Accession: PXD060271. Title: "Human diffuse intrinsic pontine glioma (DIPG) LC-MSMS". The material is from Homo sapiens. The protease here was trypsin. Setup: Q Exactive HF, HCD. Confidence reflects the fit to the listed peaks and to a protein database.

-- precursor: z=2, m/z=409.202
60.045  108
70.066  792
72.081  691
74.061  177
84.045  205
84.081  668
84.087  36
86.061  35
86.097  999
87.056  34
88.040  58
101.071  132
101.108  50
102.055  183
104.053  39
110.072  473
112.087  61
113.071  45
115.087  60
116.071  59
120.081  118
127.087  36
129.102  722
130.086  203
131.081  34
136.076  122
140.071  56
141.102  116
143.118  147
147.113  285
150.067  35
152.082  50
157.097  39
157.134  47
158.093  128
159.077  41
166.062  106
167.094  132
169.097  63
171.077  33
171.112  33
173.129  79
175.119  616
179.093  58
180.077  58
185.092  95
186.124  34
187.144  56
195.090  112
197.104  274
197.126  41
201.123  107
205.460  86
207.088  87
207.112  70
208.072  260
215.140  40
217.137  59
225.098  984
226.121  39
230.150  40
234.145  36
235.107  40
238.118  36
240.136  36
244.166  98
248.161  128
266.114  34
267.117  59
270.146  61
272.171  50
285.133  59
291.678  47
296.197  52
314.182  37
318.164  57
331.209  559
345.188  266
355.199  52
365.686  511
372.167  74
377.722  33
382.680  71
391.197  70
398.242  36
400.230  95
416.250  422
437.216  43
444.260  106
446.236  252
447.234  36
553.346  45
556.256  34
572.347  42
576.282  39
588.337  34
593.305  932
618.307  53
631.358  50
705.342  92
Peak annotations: y1 175.119 | y3 331.209 | y4 446.236 | y5 593.305 | y6++ 365.686 | b2 225.098 | b3 372.167 | y1-NH3 158.093 | y3-NH3 314.182 | y5-NH3 576.282 | b2-H2O 207.088 | a1 60.045 | a2 197.104 | imm(V) 72.081 | imm(D) 88.040 | imm(H) 110.072 | imm(R-NH3) 112.087 | imm(F) 120.081
Peptide call: SHFDGVR
Confidence: secure
Runners-up: none in contention
Elemental formula: C35H52N12O11
Monoisotopic mass: 816.3879 Da
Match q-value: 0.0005
Source protein: Striatin-3 (STRN3, Q13033)
Stretches of unproven order: G5-V6